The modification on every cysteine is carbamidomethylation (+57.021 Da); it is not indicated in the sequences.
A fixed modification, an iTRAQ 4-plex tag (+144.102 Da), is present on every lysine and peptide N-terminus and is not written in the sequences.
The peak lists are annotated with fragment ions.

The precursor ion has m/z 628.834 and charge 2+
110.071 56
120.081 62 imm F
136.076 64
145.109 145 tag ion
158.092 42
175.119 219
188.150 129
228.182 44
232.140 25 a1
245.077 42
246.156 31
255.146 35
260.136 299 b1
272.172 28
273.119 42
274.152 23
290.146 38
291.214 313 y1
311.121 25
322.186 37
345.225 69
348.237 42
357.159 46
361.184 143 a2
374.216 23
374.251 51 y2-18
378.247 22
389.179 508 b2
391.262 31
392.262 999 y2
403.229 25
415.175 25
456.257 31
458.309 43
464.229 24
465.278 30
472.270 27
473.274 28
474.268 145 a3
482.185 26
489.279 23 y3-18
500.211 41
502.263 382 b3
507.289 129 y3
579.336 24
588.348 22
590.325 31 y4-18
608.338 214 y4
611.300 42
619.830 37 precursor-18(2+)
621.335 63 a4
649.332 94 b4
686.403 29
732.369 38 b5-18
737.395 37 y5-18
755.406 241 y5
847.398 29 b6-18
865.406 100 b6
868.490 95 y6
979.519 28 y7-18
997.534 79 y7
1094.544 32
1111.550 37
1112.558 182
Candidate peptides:
* DELFTDTK | 0.99
Explained intensity: 71%
Cleavages seen: 7 of 7
Protein: Carnitine O-palmitoyltransferase 2, mitochondrial (Cpt2, P52825)
Location: 232-239
Measured neutral mass: 1255.653 Da
Stretches of unproven order: none

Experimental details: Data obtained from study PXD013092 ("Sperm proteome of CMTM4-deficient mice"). Source organism: Mus musculus. Recorded for this sample: material: sperm; itraq mix: Cmtm4 knockout and wild type. The peptides come from proteins digested with trypsin. The measurements were made on Q Exactive.